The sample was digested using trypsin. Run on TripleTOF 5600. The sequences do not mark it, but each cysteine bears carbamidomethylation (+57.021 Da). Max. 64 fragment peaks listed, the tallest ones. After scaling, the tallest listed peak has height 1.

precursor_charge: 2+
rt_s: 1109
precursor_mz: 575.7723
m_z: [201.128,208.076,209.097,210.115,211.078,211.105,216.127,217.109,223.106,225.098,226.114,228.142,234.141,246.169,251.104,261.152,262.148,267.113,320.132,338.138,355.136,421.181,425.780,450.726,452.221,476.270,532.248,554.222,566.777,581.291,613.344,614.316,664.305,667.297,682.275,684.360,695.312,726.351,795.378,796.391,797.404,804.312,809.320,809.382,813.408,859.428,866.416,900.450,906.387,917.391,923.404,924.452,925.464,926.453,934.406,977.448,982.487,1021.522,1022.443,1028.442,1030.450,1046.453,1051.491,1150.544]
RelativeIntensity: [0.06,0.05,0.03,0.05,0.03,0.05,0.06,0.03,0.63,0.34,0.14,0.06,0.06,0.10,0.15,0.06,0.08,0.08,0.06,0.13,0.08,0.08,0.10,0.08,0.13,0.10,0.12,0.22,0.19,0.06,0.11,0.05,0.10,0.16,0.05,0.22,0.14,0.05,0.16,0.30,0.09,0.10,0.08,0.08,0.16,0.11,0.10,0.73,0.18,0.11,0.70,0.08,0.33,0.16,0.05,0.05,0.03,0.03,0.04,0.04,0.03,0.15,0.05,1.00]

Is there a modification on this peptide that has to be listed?
No.

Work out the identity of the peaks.
a2 at 223.11; y2 at 234.14; b2 at 251.10; b3 at 338.14; y8²⁺ at 450.73; y4 at 476.27; y9²⁺ at 532.25; precursor-H2O²⁺ at 566.78; y6 at 684.36; y7-NH3 at 796.39; b7 at 804.31; y7 at 813.41; y8 at 900.45; b8 at 917.39

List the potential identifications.
#1 SYSEAHEISK, probability 99%

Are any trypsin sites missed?
The peptide contains none.